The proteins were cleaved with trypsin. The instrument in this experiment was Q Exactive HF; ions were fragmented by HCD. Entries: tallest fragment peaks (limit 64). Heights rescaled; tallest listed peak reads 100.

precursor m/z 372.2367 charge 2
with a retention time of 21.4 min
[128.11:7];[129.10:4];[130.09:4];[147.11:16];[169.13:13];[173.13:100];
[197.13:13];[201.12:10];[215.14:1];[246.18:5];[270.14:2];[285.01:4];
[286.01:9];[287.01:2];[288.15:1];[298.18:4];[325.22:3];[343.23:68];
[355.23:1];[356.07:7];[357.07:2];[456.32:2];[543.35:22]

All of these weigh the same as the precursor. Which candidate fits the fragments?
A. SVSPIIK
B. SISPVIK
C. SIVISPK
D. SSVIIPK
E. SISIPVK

It is E, SISIPVK. Matching b and y ions: 1 for A, 5 for B, 3 for C, 1 for D and 7 for E.

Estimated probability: 99%
Peak labels: 147.11: y1, 246.18: y2, 343.23: y3, 456.32: y4, 543.35: y5, 201.12: b2, 288.15: b3, 129.10: y1-H2O, 130.09: y1-NH3, 325.22: y3-H2O, 270.14: b3-H2O, 173.13: a2, 169.13: int(PV-CO), 197.13: int(PV), 298.18: int(SIP)